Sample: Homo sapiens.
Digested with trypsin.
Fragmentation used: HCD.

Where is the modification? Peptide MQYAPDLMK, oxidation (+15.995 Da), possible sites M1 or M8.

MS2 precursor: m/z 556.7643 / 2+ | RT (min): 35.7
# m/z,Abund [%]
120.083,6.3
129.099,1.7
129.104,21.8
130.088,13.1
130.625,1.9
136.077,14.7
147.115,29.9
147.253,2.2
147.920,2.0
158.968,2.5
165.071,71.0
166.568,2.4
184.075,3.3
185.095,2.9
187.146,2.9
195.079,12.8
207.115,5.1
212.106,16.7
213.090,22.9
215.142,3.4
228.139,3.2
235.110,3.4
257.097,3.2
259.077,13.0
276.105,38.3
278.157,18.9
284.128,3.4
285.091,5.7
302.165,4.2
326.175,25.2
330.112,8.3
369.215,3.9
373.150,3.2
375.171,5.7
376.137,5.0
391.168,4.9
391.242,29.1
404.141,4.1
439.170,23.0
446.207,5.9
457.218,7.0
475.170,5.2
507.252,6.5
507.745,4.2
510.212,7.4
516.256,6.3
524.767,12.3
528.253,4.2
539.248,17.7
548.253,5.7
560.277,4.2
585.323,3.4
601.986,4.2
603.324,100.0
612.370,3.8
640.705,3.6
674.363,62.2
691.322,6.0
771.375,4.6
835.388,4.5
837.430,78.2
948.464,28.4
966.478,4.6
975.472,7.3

It sits on M1: M[+15.9949]QYAPDLMK. Localization to M1 is in line with y5 at 603.324, y6 at 674.363 and y7 at 837.430; localization to M8 is not.

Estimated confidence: confident
Interpreted peaks: 129.104 (y1-H2O), 130.088 (y1-NH3), 136.077 (imm(Y)), 147.115 (y1), 185.095 (int. PD-CO), 207.115 (int. YA-CO), 212.106 (b2-CH4SO), 213.090 (int. PD), 235.110 (int. YA), 259.077 (b2-NH3), 276.105 (b2), 278.157 (y2), 284.128 (int. APD), 302.165 (y5²⁺), 326.175 (int. PDL), 375.171 (b3-CH4SO), 391.242 (y3), 439.170 (b3), 446.207 (b4-CH4SO), 457.218 (int. PDLM), 510.212 (b4), 524.767 (precursor-CH4SO²⁺), 548.253 (precursor-NH3²⁺), 603.324 (y5), 674.363 (y6), 771.375 (b7-CH4SO), 837.430 (y7), 948.464 (y8-NH3)